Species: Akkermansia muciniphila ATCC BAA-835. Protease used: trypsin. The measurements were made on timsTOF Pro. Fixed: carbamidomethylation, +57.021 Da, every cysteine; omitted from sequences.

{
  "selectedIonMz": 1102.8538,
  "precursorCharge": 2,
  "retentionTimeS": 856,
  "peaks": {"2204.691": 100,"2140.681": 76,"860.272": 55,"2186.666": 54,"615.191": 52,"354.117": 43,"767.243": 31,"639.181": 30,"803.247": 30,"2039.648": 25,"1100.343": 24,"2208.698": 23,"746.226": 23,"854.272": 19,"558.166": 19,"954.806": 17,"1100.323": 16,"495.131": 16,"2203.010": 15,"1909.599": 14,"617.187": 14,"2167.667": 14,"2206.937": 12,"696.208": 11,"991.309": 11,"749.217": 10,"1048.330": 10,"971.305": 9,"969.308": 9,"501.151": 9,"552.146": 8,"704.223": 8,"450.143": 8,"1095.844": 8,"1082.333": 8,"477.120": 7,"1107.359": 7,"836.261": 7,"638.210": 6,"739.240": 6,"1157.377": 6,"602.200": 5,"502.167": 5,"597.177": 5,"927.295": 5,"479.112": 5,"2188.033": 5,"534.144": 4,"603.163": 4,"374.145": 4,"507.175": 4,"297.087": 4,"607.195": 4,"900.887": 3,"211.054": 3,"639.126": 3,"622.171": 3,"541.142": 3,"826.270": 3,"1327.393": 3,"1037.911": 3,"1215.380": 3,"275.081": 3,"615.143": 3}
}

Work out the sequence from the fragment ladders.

A precursor at m/z 1102.8538 with charge 2+ means a neutral mass of 2203.693 Da.

y series, read from the C-terminus, starting from water plus a proton (19.018):
y? 354.117: +335.099 = a stretch that the mass alone does not identify
y? 501.151: +147.034 = M(+15.99)
y? 558.166: +57.015 = G
y? 615.191: +57.025 = G
y? 746.226: +131.035 = M
y? 803.247: +57.021 = G
y? 860.272: +57.025 = G
y? 991.309: +131.037 = M
y? 1048.330: +57.021 = G
From the end of the y ladder to the whole peptide (MH+): 1156.37 = a stretch that the mass alone does not identify

b series (read from the N-terminus; start 1.007, a proton):
b? 495.131: +494.124 = a stretch that the mass alone does not identify
b? 552.146: +57.015 = G
b? 639.181: +87.035 = S
b? 696.208: +57.027 = G
b? 767.243: +71.035 = A
b? 854.272: +87.029 = S
b? 969.308: +115.036 = D
b? 1100.343: +131.035 = M
b? 1157.377: +57.034 = G
b? 2039.648: +882.271 = a stretch that the mass alone does not identify
How far from the last b ion to MH+ minus water? 147.04 = M(+15.99)

b 2039.648 plus y 354.117 differs from the neutral mass plus two protons by 188.06 = possibly G + M

Reading, N- to C-terminus: {494.124}GSGASDMGGMGGMGGM[Oxidation]{188.06}M[Oxidation] (unresolved stretches are given as masses).

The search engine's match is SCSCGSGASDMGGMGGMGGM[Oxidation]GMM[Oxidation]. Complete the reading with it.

SC[Carbamidomethyl]SC[Carbamidomethyl] accounts for the 494.124 gap (calc. 494.125).
GM accounts for the 188.06 gap (calc. 188.062).
Total: 2203.690 Da calculated, 2203.693 Da from the precursor.

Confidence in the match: 90%
Runners-up: SCSCGSGASDMGGMGGMGGM[Oxidation]GM[Oxidation]M [5%]
Fragment assignments for the first candidate:
| m/z | ion |
|---|---|
| 354.12 | y3 +GMM[Oxidation] |
| 501.15 | y4 +M[Oxidation] |
| 558.17 | y5 +G |
| 615.19 | y6 +G |
| 746.23 | y7 +M |
| 803.25 | y8 +G |
| 860.27 | y9 +G |
| 991.31 | y10 +M |
| 1048.33 | y11 +G |
| 495.13 | b4 |
| 552.15 | b5 +G |
| 639.18 | b6 +S |
| 696.21 | b7 +G |
| 767.24 | b8 +A |
| 854.27 | b9 +S |
| 969.31 | b10 +D |
| 1100.34 | b11 +M |
| 1157.38 | b12 +G |
| 2039.65 | b22 |
| 477.12 | b4-H2O |
| 534.14 | b5-H2O |
| 836.26 | b9-H2O |
| 1082.33 | b11-H2O |
| 1327.39 | b14-H2O |
| 2204.69 | precursor |